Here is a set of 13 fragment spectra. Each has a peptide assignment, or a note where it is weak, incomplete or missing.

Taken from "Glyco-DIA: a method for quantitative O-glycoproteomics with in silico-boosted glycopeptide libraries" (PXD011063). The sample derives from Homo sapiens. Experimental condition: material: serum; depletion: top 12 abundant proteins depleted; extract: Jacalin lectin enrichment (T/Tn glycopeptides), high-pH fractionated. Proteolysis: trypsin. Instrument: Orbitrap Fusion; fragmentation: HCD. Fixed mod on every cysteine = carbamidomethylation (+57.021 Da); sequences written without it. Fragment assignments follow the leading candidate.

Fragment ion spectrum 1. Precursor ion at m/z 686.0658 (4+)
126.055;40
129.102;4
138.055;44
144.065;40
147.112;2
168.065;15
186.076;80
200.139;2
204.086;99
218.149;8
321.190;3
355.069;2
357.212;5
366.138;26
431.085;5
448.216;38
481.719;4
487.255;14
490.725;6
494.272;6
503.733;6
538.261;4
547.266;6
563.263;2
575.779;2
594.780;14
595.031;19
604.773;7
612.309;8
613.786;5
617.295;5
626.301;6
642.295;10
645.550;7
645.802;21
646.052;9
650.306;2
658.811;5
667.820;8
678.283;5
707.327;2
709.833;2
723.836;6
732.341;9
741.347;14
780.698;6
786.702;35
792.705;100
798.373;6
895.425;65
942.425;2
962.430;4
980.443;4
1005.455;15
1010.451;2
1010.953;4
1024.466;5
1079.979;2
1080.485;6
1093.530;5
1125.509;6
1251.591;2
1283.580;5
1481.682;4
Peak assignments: 129.10 y1-H2O | 138.06 HexNAc fragment | 144.07 HexNAc fragment | 147.11 y1 | 168.07 HexNAc-2H2O | 186.08 HexNAc-H2O | 200.14 y2-H2O | 204.09 HexNAc | 218.15 y2 | 357.21 b3 | 366.14 HexHexNAc | 448.22 y8^2 | 481.72 b8-H2O^2 | 490.73 b8^2 | 494.27 b4 | 503.73 y9-H2O^2 | 538.26 b9-H2O^2 | 547.27 b9^2 | 563.26 y10^2 | 575.78 b10^2 | 594.78 Y0^4 | 595.03 Y0^4 M+1 | 612.31 y5 | 613.79 y11^2 | 617.30 b11-H2O^2 | 626.30 b11^2 | 642.30 y12^2 | 645.55 Y1^4 | 667.82 b12-H2O^2 | 678.28 internal-PGEHQE | 732.34 b13-H2O^2 | 741.35 y6 | 792.71 Y0^3 | 798.37 y7 | 895.43 y8 | 942.43 b17-H2O^2 | 962.43 b8-H2O | 980.44 b8 | 1010.45 y18^2 | 1010.95 y18^2 M+1 | 1024.47 y9 | 1079.98 b19^2 | 1080.49 b19^2 M+1 | 1093.53 b9 | 1125.51 y10 | 1251.59 b11 | 1283.58 y12 | 1481.68 b13
Candidates: {"EKVHENENIGTTEPGEHQEAK with O-linked sugar of composition HexNAc1Hex1 (+365.132 Da); the site is not settled": "90%"}

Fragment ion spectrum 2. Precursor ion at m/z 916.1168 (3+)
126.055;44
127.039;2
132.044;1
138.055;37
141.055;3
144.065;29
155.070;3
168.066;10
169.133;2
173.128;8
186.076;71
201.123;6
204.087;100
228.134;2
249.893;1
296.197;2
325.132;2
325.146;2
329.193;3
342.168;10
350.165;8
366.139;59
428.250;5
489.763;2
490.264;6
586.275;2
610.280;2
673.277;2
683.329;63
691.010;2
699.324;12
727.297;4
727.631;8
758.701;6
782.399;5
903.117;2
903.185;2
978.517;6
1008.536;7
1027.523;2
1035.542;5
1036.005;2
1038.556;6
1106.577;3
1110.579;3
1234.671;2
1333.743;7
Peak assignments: 138.06 HexNAc fragment | 144.07 HexNAc fragment | 168.07 HexNAc-2H2O | 173.13 a2 | 186.08 HexNAc-H2O | 201.12 b2 | 204.09 HexNAc | 228.13 internal-VQ | 296.20 internal-PVV | 329.19 y3 | 342.17 y6^2 | 366.14 HexHexNAc | 428.25 b4 | 489.76 y9^2 | 586.28 y5 | 683.33 y6 | 782.40 y7 | 978.52 y9 | 1008.54 Y0^2 | 1035.54 y10 | 1038.56 b12 | 1106.58 y11 | 1234.67 b14 | 1333.74 b15
Candidates: {"TVVQPSVGAAAGPVVPPCPGR, carrying O-linked sugar of composition HexNAc2Hex2 (+730.264 Da) at an undetermined site": "90%"}

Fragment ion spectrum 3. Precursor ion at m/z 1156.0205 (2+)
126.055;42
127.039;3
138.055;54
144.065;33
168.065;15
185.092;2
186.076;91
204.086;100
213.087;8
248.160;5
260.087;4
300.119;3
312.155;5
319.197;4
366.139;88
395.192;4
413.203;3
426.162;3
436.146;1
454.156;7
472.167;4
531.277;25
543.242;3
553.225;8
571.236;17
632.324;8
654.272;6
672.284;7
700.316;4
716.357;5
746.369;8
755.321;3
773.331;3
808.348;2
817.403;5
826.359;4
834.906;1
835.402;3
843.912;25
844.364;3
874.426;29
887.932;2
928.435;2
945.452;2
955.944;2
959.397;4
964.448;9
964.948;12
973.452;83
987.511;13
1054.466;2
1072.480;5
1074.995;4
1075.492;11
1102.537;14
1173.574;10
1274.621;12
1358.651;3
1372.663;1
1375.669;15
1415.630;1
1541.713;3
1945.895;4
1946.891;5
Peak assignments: 138.06 HexNAc fragment | 144.07 HexNAc fragment | 168.07 HexNAc-2H2O | 185.09 internal-SP | 186.08 HexNAc-H2O | 204.09 HexNAc | 213.09 internal-PD | 248.16 y2 | 260.09 b3 | 300.12 internal-SPD | 312.16 internal-PDV | 319.20 y3 | 366.14 HexHexNAc | 413.20 internal-PDVT | 454.16 b5-H2O | 472.17 b5 | 531.28 y5 | 543.24 a6 | 553.23 b6-H2O | 571.24 b6 | 632.32 y6 | 654.27 b7-H2O | 672.28 b7 | 746.37 y7 | 755.32 b8-H2O | 773.33 b8 | 817.40 y8 | 826.36 b9-H2O | 834.91 y17-H2O^2 | 835.40 y17-NH3^2 | 843.91 y17^2 | 844.36 b9 | 874.43 y9 | 959.40 b10 | 973.45 Y0^2 | 987.51 y10 | 1054.47 b11-H2O | 1072.48 b11 | 1075.00 Y1^2 | 1102.54 y11 | 1173.57 y12 | 1274.62 y13 | 1358.65 y14-NH3 | 1375.67 y14 | 1415.63 b15 | 1945.90 Y0 | 1946.89 Y0 M+1
Candidates: {"DGSPDVTTADIGANTPDATK + O-linked sugar of composition HexNAc1Hex1 (+365.132 Da) (site open)": "90%"}

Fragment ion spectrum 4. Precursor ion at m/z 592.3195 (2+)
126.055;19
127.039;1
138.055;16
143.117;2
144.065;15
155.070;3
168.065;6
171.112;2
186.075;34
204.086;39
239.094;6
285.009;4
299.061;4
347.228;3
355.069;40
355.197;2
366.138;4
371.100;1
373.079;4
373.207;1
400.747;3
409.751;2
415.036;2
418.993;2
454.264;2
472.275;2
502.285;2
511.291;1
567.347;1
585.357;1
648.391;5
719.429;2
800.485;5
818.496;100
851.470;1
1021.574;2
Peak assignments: 138.06 HexNAc fragment | 143.12 a2 | 144.07 HexNAc fragment | 168.07 HexNAc-2H2O | 171.11 b2 | 186.08 HexNAc-H2O | 204.09 HexNAc | 347.23 y3 | 355.20 b4-H2O | 366.14 HexHexNAc | 373.21 b4 | 409.75 Y0^2 | 454.26 b5-H2O | 472.28 b5 | 511.29 Y1^2 | 567.35 b6-H2O | 585.36 b6 | 648.39 y6 | 719.43 y7 | 818.50 Y0 | 1021.57 Y1
Candidates: {"VATTVISK + O-linked sugar of composition HexNAc1Hex1 (+365.132 Da) (site open)": "90%"}

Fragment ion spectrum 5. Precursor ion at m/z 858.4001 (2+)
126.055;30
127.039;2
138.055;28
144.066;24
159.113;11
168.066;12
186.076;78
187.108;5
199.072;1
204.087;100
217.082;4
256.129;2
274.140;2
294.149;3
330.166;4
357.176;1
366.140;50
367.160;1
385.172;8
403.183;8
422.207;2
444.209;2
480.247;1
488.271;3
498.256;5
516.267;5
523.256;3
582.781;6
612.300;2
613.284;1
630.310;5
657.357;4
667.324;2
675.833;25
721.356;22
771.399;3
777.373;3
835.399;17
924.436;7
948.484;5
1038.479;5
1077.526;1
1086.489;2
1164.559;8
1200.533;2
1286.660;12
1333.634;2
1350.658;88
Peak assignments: 138.06 HexNAc fragment | 144.07 HexNAc fragment | 159.11 a2 | 168.07 HexNAc-2H2O | 186.08 HexNAc-H2O | 187.11 b2 | 199.07 internal-SE-H2O | 204.09 HexNAc | 217.08 internal-SE | 256.13 b3-H2O | 274.14 b3 | 294.15 y2 | 330.17 internal-SEI | 357.18 internal-EIN | 366.14 HexHexNAc | 385.17 b4-H2O | 403.18 b4 | 422.21 y3 | 444.21 internal-SEIN | 488.27 a5 | 498.26 b5-H2O | 516.27 b5 | 523.26 y4 | 582.78 y10^2 | 612.30 b6-H2O | 613.28 b6-NH3 | 630.31 b6 | 657.36 y6-CH4SO | 675.83 Y0^2 | 721.36 y6 | 771.40 y7-CH4SO | 777.37 Y1^2 | 835.40 y7 | 948.48 y8 | 1077.53 y9 | 1164.56 y10 | 1350.66 Y0
Candidates: {"SVSEINPTTQM(ox)K + O-linked sugar of composition HexNAc1Hex1 (+365.132 Da) (site open)": "90%"}

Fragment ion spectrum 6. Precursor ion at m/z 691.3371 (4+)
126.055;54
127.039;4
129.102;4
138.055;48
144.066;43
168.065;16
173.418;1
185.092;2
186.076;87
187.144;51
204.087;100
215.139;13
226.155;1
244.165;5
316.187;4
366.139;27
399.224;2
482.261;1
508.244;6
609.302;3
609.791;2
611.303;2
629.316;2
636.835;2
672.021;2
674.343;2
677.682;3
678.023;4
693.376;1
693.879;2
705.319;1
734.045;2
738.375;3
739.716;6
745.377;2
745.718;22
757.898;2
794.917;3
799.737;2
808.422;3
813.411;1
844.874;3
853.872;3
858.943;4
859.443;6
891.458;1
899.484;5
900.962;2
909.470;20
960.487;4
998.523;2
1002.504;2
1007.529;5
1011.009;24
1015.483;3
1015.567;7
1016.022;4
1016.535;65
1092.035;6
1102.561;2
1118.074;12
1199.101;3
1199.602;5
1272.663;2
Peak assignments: 129.10 y1-H2O | 138.06 HexNAc fragment | 144.07 HexNAc fragment | 168.07 HexNAc-2H2O | 186.08 HexNAc-H2O | 187.14 a2 | 204.09 HexNAc | 215.14 b2 | 226.16 y2-H2O | 244.17 y2 | 316.19 b3 | 366.14 HexHexNAc | 399.22 b4-H2O | 636.84 y11^2 | 678.02 Y0^3 | 693.38 y12^2 | 693.88 y12^2 M+1 | 745.72 Y1^3 | 757.90 y13^2 | 808.42 y14^2 | 858.94 y15^2 | 859.44 y15^2 M+1 | 891.46 b8 | 899.48 y8 | 900.96 y16-NH3^2 | 909.47 y16^2 | 1016.54 Y0^2 | 1118.07 Y1^2 | 1272.66 y11
Candidates: {"TITTTEIMNKPEETAKPK + O-linked sugar of composition HexNAc2Hex2 (+730.264 Da) (site open)": "90%"}

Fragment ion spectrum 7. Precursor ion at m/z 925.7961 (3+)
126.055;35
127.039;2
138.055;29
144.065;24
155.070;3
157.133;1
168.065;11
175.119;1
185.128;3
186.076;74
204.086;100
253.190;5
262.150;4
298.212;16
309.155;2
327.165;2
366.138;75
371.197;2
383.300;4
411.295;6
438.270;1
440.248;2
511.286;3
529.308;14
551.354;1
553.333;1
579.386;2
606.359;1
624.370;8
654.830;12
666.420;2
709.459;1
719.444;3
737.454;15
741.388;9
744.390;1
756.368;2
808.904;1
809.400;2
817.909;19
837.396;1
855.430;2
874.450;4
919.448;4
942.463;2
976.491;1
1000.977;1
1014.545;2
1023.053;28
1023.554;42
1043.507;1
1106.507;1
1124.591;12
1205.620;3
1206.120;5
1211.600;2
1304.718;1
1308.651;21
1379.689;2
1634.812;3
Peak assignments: 138.06 HexNAc fragment | 144.07 HexNAc fragment | 157.13 a2 | 168.07 HexNAc-2H2O | 175.12 y1 | 185.13 b2 | 186.08 HexNAc-H2O | 204.09 HexNAc | 262.15 y2 | 298.21 b3 | 327.17 internal-PASA | 366.14 HexHexNAc | 371.20 y7^2 | 383.30 a4 | 411.30 b4 | 529.31 y5 | 579.39 b6 | 654.83 y13^2 | 666.42 b7 | 709.46 a8 | 719.44 b8-H2O | 737.45 b8 | 741.39 y7 | 808.90 y17-H2O^2 | 809.40 y17-NH3^2 | 817.91 y17^2 | 855.43 y8 | 874.45 y18^2 | 942.46 y9 | 1023.05 Y0^2 | 1023.55 Y0^2 M+1 | 1043.51 y10 | 1124.59 Y1^2 | 1211.60 y12 | 1304.72 b14 | 1308.65 y13 | 1379.69 y14 | 1634.81 y17
Candidates: {"LAILPASAPPATSNPDPAVSR plus O-linked sugar of composition HexNAc2Hex2 (+730.264 Da), site not determined": "90%"}

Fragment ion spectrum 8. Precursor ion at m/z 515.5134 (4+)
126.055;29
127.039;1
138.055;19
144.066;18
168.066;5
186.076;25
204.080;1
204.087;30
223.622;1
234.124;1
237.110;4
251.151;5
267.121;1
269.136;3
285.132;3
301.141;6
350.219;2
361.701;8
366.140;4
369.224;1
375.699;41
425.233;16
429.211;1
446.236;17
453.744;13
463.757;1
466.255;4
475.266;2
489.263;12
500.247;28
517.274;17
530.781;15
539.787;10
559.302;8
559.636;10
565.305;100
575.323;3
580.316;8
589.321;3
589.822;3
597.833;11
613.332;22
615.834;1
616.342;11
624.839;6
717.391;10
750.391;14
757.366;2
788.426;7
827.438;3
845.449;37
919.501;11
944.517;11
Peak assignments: 138.06 HexNAc fragment | 144.07 HexNAc fragment | 168.07 HexNAc-2H2O | 186.08 HexNAc-H2O | 204.09 HexNAc | 223.62 y4^2 | 251.15 internal-LH | 350.22 internal-LHV | 366.14 HexHexNAc | 375.70 b6^2 | 425.23 b7^2 | 429.21 y4-NH3 | 446.24 y4 | 453.74 b8^2 | 463.76 y10-H2O^2 | 489.26 b9^2 | 500.25 b4 | 517.27 y5 | 530.78 b10-H2O^2 | 539.79 b10^2 | 565.31 Y0^3 | 580.32 b11-H2O^2 | 589.32 b11^2 | 589.82 b11^2 M+1 | 597.83 y12^2 | 613.33 b5 | 615.83 b12-H2O^2 | 616.34 y6 | 624.84 b12^2 | 717.39 y7 | 750.39 b6 | 788.43 y8 | 827.44 y9-H2O | 845.45 y9 | 944.52 y10
Candidates: {"RVEDLHVGATVAPSSR with O-linked sugar of composition HexNAc1Hex1 (+365.132 Da); the site is not settled": "90%"}

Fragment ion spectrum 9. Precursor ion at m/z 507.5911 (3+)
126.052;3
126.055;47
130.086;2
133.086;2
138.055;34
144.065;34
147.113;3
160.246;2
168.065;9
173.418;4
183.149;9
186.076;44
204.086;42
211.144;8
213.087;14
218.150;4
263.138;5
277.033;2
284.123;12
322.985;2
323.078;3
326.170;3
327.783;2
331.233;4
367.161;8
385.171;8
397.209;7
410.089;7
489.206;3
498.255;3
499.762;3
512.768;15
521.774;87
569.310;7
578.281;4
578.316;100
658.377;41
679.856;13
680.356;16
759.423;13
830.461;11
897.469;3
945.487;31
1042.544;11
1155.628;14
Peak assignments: 130.09 y1-NH3 | 138.06 HexNAc fragment | 144.07 HexNAc fragment | 147.11 y1 | 168.07 HexNAc-2H2O | 183.15 a2 | 186.08 HexNAc-H2O | 204.09 HexNAc | 211.14 b2 | 213.09 internal-PD | 218.15 y2 | 284.12 internal-PDA | 326.17 b3 | 331.23 y3 | 385.17 internal-PDAT | 397.21 b4 | 498.26 b5 | 512.77 y10-H2O^2 | 521.77 y10^2 | 578.32 Y0^2 | 658.38 y6 | 679.86 Y1^2 | 680.36 Y1^2 M+1 | 759.42 y7 | 830.46 y8 | 945.49 y9 | 1042.54 y10 | 1155.63 Y0
Candidates: {"LPDATPTELAK plus O-linked sugar of composition HexNAc1Hex1 (+365.132 Da), site not determined": "90%"}

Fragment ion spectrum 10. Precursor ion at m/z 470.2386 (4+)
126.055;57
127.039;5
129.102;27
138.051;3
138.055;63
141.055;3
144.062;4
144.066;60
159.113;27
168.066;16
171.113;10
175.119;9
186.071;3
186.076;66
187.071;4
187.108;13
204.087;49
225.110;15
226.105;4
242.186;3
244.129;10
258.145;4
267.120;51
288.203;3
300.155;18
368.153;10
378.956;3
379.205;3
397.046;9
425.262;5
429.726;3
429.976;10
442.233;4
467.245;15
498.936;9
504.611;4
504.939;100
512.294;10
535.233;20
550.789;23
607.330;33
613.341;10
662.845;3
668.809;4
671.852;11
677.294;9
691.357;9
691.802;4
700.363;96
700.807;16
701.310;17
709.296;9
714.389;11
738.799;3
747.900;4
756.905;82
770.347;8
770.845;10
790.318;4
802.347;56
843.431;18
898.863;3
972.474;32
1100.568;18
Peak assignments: 138.06 HexNAc fragment | 144.07 HexNAc fragment | 168.07 HexNAc-2H2O | 171.11 b2 | 175.12 y1 | 186.08 HexNAc-H2O | 187.07 internal-GE | 204.09 HexNAc | 242.19 internal-IK | 258.15 internal-KE | 288.20 y2 | 300.16 b3 | 378.96 Y0^4 | 379.21 Y0^4 M+1 | 425.26 y3 | 429.73 Y1^4 | 467.25 y12^3 | 504.94 Y0^3 | 512.29 y4 | 550.79 y9^2 | 607.33 y10^2 | 613.34 y5 | 662.85 y11-H2O^2 | 671.85 y11^2 | 691.36 y12-H2O^2 | 700.36 y12^2 | 714.39 y6 | 756.91 Y0^2 | 843.43 y7 | 972.47 y8 | 1100.57 y9
Candidates: {"IGEIKEETTSHLR, carrying O-linked sugar of composition HexNAc1Hex1 (+365.132 Da) at an undetermined site": "90%"}

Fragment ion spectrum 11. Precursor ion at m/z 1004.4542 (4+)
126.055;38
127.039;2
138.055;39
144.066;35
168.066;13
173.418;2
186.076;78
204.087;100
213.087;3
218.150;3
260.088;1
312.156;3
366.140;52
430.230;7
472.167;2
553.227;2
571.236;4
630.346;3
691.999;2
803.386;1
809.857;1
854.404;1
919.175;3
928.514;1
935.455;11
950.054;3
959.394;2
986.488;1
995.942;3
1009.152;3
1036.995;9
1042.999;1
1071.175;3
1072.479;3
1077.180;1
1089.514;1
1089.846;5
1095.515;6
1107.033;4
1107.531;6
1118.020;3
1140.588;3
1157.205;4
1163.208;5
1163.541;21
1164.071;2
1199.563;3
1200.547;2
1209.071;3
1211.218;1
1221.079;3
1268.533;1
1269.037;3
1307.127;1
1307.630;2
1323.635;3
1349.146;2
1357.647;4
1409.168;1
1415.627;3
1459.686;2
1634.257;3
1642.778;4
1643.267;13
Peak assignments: 138.06 HexNAc fragment | 144.07 HexNAc fragment | 168.07 HexNAc-2H2O | 186.08 HexNAc-H2O | 204.09 HexNAc | 213.09 internal-PD | 218.15 y2 | 260.09 b3 | 312.16 internal-PDV | 366.14 HexHexNAc | 430.23 y4 | 472.17 b5 | 553.23 b6-H2O | 571.24 b6 | 630.35 y6 | 928.51 y9 | 935.46 y18^2 | 959.39 b10 | 1009.15 y30^3 | 1043.00 y20^2 | 1072.48 b11 | 1095.52 Y0^3 | 1107.03 y22^2 | 1107.53 y22^2 M+1 | 1140.59 y11 | 1163.21 Y1^3 | 1200.55 b13 | 1221.08 y24^2 | 1307.13 y26^2 | 1307.63 y26^2 M+1 | 1349.15 y27-NH3^2 | 1357.65 y13 | 1415.63 b15 | 1642.78 Y0^2 | 1643.27 Y0^2 M+1
Candidates: {"DGSPDVTTADIGANTPDATKGCPDVQASLPDAK + O-linked sugar of composition HexNAc2Hex2 (+730.264 Da) (site open)": "90%"}

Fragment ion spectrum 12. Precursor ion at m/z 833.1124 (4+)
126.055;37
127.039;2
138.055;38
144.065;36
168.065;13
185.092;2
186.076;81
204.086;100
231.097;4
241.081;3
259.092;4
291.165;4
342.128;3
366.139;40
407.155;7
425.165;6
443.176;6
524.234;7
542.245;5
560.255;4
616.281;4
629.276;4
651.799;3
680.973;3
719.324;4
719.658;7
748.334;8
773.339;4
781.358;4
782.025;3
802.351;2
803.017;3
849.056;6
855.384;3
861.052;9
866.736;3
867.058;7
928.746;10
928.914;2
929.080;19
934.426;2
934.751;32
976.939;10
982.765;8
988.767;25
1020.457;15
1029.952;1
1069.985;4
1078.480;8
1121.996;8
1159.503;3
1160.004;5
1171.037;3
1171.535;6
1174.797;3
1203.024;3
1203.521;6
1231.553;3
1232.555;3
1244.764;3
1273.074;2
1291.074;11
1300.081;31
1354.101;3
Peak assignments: none made
Candidates: unassigned

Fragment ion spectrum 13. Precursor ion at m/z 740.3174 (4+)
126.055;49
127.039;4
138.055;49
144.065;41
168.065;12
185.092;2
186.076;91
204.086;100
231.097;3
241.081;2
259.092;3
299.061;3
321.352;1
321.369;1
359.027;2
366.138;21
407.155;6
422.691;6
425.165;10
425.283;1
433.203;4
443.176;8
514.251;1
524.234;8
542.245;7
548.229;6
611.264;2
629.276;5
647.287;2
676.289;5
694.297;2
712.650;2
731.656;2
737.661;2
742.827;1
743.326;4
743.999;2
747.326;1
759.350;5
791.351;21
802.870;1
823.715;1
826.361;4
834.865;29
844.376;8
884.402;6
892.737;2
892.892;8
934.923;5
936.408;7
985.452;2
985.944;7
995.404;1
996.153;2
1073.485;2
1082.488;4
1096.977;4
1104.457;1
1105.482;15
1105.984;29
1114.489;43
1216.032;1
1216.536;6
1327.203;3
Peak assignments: 138.06 HexNAc fragment | 144.07 HexNAc fragment | 168.07 HexNAc-2H2O | 185.09 internal-SP | 186.08 HexNAc-H2O | 204.09 HexNAc | 231.10 a2 | 241.08 b2-H2O | 259.09 b2 | 366.14 HexHexNAc | 407.16 internal-TSM(ox)A | 422.69 y7^2 | 433.20 y3 | 443.18 b4-H2O | 542.25 b5-H2O | 548.23 y4 | 629.28 b6-H2O | 647.29 b6 | 676.29 y5 | 694.30 y12^2 | 742.83 y13^2 | 743.33 Y0^3 | 747.33 y6 | 759.35 y14-CH4SO^2 | 791.35 y14^2 | 802.87 y15-CH4SO^2 | 826.36 y7-H2O | 834.87 y15^2 | 844.38 y7 | 884.40 y16^2 | 934.92 y17^2 | 985.45 y18^2 | 1114.49 Y0^2 | 1216.03 Y1^2
Candidates: {"EETTVSPPHTSM(ox)APAQDEER plus O-linked sugar of composition HexNAc2Hex2 (+730.264 Da), site not determined": "90%"}